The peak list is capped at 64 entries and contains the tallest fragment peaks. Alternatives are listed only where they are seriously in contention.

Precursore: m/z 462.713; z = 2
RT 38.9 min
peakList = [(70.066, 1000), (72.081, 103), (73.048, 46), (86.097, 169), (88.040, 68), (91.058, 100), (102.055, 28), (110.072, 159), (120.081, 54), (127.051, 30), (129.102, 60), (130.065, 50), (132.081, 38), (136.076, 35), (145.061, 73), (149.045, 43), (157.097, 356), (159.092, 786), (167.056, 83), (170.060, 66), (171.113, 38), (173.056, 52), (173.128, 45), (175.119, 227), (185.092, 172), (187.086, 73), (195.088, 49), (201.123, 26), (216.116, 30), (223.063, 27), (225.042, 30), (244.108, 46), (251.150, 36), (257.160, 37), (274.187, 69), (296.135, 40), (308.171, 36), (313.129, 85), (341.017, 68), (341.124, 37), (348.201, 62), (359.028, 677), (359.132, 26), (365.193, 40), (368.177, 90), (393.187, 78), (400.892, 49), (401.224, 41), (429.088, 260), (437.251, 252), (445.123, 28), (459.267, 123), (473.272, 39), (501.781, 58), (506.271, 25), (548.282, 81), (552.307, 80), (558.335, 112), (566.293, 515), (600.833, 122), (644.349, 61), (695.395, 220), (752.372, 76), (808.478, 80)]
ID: DGWEYVR
Conf.: high, 99%
Other possibilities: n/a
Formula: C42H57N11O13 | Matched intensity: 33% | Cleavages seen: 5 of 6 | Protein match: DUF4177 domain-containing protein (Pden_1927, A1B3C7) | Organism: Paracoccus denitrificans | Order not shown by the fragments: D1-G2
Peak identities: Imm-V (72.081) | a1 (88.040) | Imm-E (102.055) | Imm-Y (136.076) | a2 (145.061) | Imm-W (159.092) | b2 (173.056) | y1 (175.119) | y2-NH3 (257.160) | y2 (274.187) | b3-H2O (341.124) | b3 (359.132) | y5-NH3^2 (368.177) | y3 (437.251) | y4-H2O (548.282) | y4 (566.293) | y5 (752.372)

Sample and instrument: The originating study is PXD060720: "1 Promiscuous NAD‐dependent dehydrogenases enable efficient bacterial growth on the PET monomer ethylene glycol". Species: Paracoccus denitrificans SD1. Recorded for this sample: material: cells. The enzyme used for digestion was trypsin. The mass spectrometer used was Orbitrap Exploris 480, with HCD as the fragmentation method.